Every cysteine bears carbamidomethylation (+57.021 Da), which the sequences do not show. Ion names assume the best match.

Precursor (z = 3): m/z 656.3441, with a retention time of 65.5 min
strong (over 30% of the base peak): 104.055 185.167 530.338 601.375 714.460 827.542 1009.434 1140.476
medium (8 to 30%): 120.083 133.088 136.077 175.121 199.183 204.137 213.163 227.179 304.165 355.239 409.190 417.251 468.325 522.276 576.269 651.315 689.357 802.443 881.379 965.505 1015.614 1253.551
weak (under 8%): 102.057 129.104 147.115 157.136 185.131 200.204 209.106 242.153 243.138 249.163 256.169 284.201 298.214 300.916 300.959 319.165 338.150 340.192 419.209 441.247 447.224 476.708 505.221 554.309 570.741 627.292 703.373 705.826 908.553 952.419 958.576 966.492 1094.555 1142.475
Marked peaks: 102.057 imm E; 104.055 imm M; 157.136 int AI-CO; 175.121 y1; 185.131 int AI; 199.183 int LL-CO; 209.106 b2; 227.179 int LL; 243.138 int IE; 298.214 int LLA; 304.165 y2; 338.150 b3; 409.190 b4; 417.251 y3; 476.708 b9^2; 505.221 b10^2; 522.276 b5; 530.338 y4; 570.741 b11^2; 601.375 y5; 627.292 b12^2; 651.315 b6; 714.460 y6; 827.542 y7; 881.379 b8; 952.419 b9; 958.576 y8; 1009.434 b10; 1015.614 y9; 1140.476 b11; 1253.551 b12
Sequence: AHEAIEDDAGMLLAILER (very strong, 99%)
Modifications: none | Theoretical neutral mass: 1965.9830 Da | Precursor error: +14.0 ppm | Share of listed intensity explained: 68% | Cleavages seen: 15 of 17 | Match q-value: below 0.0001 | Neutral mass: 1966.010 Da

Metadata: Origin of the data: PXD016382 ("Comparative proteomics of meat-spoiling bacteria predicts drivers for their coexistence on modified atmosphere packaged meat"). Recorded for this sample: material: bacterial cells; medium: meat simulation medium; time: exponential growth phase. The protease here was trypsin. MS/MS on Q Exactive HF-X, fragmentation by HCD.